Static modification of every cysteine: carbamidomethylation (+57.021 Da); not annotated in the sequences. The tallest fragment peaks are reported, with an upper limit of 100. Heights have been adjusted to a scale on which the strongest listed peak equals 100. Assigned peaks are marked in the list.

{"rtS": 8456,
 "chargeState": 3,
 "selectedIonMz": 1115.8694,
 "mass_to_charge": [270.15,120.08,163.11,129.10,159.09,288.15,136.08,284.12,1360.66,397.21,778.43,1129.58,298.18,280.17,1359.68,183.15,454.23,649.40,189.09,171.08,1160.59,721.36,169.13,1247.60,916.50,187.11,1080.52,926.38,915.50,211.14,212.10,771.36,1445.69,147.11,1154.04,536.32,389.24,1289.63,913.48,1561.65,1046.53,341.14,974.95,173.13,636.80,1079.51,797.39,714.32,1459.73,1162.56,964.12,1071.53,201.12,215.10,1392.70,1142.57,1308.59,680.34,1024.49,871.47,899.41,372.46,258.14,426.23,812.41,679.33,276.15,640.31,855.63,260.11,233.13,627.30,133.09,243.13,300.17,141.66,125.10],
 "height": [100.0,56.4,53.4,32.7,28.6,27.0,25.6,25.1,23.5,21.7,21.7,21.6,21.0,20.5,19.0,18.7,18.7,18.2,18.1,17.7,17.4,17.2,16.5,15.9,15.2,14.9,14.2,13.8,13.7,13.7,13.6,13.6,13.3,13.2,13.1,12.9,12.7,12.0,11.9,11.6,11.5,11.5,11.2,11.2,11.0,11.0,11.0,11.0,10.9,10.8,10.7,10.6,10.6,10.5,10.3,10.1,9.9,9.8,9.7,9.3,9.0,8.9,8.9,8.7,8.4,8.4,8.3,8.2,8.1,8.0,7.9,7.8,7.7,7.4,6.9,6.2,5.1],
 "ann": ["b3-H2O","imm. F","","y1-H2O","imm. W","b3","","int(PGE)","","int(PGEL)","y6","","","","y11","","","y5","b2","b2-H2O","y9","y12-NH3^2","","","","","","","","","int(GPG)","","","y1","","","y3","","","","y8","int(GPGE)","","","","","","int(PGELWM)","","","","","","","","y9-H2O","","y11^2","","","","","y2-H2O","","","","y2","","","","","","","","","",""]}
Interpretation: STVIGPGELWMQVDDCVVAQNMHELFLEK
Posterior probability: 90%
Could also be: none close
Calculated mass: 3344.5880 Da
Error: -0.5 ppm
Explained intensity: 44%
Bond coverage: 10 of 28
Protein match: Insulin receptor substrate 4 (IRS4, O14654)
Protein positions: 299-327
Precursor neutral mass: 3344.586 Da
Residues the ladder does not order: S1-T2, I4-V18, A19-Q20, M22-H23, L25-F26

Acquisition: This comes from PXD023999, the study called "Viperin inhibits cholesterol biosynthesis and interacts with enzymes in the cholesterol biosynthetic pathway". The sample derives from Homo sapiens. Sample details: strain: HEK293T; material: cells; genotype: 3x-FLAG-viperin overexpression; treatment: anti-FLAG pull-down; extract: anti-FLAG immunoprecipitation. The protease used was trypsin. Fragmentation: HCD; instrument: Orbitrap Fusion.